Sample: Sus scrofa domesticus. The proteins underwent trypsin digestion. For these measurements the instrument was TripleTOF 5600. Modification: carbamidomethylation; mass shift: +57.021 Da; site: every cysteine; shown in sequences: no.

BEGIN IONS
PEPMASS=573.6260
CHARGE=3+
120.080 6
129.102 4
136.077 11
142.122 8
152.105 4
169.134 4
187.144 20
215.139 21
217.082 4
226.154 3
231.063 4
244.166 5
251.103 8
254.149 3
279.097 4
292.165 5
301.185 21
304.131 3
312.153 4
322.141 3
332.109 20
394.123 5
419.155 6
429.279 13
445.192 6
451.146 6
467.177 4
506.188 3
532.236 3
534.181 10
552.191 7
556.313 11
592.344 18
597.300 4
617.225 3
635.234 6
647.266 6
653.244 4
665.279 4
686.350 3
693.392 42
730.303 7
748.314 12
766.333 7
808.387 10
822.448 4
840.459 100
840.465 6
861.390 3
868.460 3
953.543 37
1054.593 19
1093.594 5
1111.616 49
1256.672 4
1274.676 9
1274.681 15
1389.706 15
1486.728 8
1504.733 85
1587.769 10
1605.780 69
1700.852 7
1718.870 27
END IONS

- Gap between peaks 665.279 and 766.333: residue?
  Observed 101.054, residue mass 101.048, matched to threonine (T).

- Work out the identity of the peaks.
  244.17 (y2); 301.19 (y3); 429.28 (y4); 592.34 (y5); 693.39 (y6); 840.46 (y7); 953.54 (y8); 1054.59 (y9); 1111.62 (y10); 556.31 (y10^2+); 1274.68 (y11); 1389.71 (y12); 1504.73 (y13); 1605.78 (y14); 215.14 (b2); 445.19 (b4); 665.28 (b6); 766.33 (b7); 129.10 (y1-H2O); 226.15 (y2-H2O); 822.45 (y7-H2O); 1093.59 (y10-H2O); 1256.67 (y11-H2O); 686.35 (y12-H2O^2+); 1486.73 (y13-H2O); 1587.77 (y14-H2O); 312.15 (b3-H2O); 647.27 (b6-H2O); 748.31 (b7-H2O); 861.39 (b8-H2O); 187.14 (a2); 1718.87 (prec); 217.08 (internal TD); 231.06 (internal DD); 251.10 (internal DY-CO); 279.10 (internal DY); 292.17 (internal YK); 304.13 (internal YGT-H2O); 322.14 (internal YGT); 332.11 (internal TDD); 394.12 (internal DDY); 451.15 (internal DDYG); 120.08 (F immonium); 136.08 (Y immonium)

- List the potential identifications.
  LTDDYGTIFTYKGPK
Conf.: 0.99
Alternatives: none

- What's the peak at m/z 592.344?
  The ion y5 gives the peak at m/z 592.344; it corresponds to the last 5 residues (YKGPK), charge 1+.